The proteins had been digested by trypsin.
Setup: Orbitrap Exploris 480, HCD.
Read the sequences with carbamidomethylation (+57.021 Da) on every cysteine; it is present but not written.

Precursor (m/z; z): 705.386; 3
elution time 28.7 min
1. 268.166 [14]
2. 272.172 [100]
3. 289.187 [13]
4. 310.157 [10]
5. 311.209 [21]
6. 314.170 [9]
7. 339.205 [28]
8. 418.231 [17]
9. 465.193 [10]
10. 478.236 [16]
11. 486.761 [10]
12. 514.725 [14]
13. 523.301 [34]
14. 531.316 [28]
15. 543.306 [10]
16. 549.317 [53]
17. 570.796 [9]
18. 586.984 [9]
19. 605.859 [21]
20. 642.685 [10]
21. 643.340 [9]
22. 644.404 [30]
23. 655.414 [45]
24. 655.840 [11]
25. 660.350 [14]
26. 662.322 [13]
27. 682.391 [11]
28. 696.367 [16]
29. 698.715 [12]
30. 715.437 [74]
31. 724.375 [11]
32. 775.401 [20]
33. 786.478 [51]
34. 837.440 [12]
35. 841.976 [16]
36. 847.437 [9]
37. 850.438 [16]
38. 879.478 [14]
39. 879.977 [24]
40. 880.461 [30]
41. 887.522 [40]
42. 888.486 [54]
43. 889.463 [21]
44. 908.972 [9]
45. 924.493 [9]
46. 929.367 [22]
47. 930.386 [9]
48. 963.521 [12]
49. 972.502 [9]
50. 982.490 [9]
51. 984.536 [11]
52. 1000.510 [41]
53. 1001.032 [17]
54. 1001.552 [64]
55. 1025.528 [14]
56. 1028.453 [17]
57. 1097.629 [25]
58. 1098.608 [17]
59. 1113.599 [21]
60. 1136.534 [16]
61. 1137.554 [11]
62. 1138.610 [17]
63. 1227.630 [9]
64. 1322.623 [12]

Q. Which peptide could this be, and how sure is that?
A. {"IGPAPAKDSYLNTAAILEAAK": 0.99}

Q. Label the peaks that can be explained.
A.
b3: 268.166
y3: 289.187
a4: 311.209
internal LEA: 314.170
b4: 339.205
y4: 418.231
y5: 531.316
y11-NH3++: 549.317
y6: 644.404
b13-H2O++: 655.840
y7: 715.437
y8: 786.478
b9: 837.440
y17-H2O++: 879.478
y17-NH3++: 879.977
y9: 887.522
y17++: 888.486
y19-H2O++: 963.521
b10-H2O: 982.490
b20++: 984.536
b10: 1000.510
y20++: 1001.032
y10: 1001.552
y11-NH3: 1097.629
b11: 1113.599
b12: 1227.630

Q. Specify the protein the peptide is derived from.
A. Biotin carboxylase (mxan5595, Q1A7N2), residues 73 to 93 (other genes whose proteins hold it: 1).

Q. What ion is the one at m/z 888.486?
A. What appears at m/z 888.486 is y17++, namely the last 17 residues (PAKDSYLNTAAILEAAK), charge 2+.